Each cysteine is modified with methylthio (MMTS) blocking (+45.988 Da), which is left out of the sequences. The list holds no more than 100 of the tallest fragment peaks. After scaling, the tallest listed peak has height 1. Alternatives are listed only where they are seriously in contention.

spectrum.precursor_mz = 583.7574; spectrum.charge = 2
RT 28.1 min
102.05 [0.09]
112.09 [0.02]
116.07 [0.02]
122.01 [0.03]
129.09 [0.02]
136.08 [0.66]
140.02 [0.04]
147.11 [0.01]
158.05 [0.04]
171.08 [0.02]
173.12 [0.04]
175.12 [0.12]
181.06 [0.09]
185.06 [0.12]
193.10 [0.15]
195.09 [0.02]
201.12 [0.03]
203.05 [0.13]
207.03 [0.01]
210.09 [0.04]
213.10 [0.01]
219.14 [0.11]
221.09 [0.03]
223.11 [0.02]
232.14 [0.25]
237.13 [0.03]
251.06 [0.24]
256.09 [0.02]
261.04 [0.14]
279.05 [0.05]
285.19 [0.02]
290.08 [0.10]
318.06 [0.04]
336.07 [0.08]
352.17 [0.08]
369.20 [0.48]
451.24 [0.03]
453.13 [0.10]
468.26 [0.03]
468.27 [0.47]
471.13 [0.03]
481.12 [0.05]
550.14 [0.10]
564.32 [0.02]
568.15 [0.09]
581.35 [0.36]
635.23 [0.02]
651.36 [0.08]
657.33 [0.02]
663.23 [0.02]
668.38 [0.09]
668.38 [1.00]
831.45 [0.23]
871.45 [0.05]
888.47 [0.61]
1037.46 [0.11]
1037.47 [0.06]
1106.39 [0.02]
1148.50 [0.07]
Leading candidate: ECGYSLVHGR
Assignment confidence: almost certain, 99%
Could also be: nothing close
PTMs: only the fixed ones | Chemical formula: C48H75N15O15S2 | Calculated monoisotopic mass: 1165.5008 Da | Cleavages seen: 8 of 9 | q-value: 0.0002 | Order not fixed by the main ion series: H8-G9
Annotation: 102.05 a1, 112.09 immonium R-NH3, 136.08 immonium Y, 175.12 y1, 193.10 int. GY-CO, 195.09 int. HG, 201.12 int. SL, 207.03 int. CG, 221.09 int. GY, 237.13 int. VH, 261.04 b2-H2O, 279.05 b2, 318.06 b3-H2O, 336.07 b3, 352.17 y3-NH3, 369.20 y3, 451.24 y4-NH3, 468.27 y4, 481.12 b4-H2O, 564.32 y5-NH3, 568.15 b5-H2O, 581.35 y5, 651.36 y6-NH3, 668.38 y6, 831.45 y7, 871.45 y8-NH3, 888.47 y8, 1037.46 y9

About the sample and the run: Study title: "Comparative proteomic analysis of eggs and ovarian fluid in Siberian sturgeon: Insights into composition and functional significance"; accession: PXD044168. The sample comes from Acipenser baerii. Comparative proteomic study of eggs and ovarian fluid collected from the same five hormonally stimulated Siberian sturgeon females in the spawning season. The aim was to characterise the protein composition of both materials and identify differentially abundant proteins and their functions. The protease here was trypsin. Instrument for these spectra: Orbitrap Exploris 480.